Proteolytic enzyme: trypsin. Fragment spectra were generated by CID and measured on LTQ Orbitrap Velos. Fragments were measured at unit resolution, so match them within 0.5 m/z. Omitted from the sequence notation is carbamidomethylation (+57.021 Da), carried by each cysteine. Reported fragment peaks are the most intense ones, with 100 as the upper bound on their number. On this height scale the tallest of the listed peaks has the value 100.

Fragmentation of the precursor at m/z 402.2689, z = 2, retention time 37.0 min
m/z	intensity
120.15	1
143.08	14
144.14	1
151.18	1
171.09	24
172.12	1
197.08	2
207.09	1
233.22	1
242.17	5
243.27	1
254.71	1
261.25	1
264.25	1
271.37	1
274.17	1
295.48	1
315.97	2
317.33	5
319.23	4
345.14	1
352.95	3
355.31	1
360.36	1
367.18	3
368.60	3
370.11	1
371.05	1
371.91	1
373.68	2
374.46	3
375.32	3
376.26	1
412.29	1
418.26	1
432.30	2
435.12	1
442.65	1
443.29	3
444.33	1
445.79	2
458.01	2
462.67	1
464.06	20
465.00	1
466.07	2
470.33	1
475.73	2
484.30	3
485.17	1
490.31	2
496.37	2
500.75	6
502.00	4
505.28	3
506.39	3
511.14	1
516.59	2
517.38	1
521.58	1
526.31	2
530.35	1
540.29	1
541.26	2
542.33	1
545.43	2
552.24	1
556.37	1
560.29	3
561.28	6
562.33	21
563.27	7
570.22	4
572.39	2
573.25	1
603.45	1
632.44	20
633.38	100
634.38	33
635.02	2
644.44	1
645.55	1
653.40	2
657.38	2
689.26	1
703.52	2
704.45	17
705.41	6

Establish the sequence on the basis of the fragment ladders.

The neutral mass is 802.523 Da for the 2+ precursor at m/z 402.2689.

Here is the y series, read from the C-terminus and starting from water plus a proton (19.018):
y(n) 505.28: +486.26 = a gap of unknown composition
y(n) 562.33: +57.05 = G
y(n) 633.38: +71.05 = A
y(n) 704.45: +71.07 = A
MH+ minus the last y ion: 99.08 = V

b series from the N-terminal end, starting value H+ (1.007):
b2 171.09: +170.08 = a gap that may be A + V, or G + L/I (this step gives no order)
b3 242.17: +71.08 = A
b(n) 653.40: +411.23 = a gap of unknown composition
Spacing between the final b ion and MH+ minus water: 132.12 = a gap of unknown composition

Between the cleavages of b 653.40 and y 505.28, by the precursor mass: 354.14 = a gap of unknown composition

Combined: VAAG[354.14 Da][132.12 Da]. These steps give only the mass of each gap.

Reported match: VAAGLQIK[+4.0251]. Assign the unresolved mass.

The gap of 354.14 is LQI, calculated 354.227.
The gap of 132.12 is K[+4.0251], calculated 132.120.
Peptide mass: 802.521 Da (calculated).

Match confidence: confident
Ion assignments: y(6) (633.38), y(6) M+1 (634.38), b(2) (171.09), y(5) (562.33), y(7) (704.45), a(2) (143.08), y(5) M+1 (563.27), y(7) M+1 (705.41), y(6)(2+) (317.33), b(3) (242.17), y(3)-17 (375.32), y(4) (505.28), y(5)-17 (545.43), b(7) (653.40)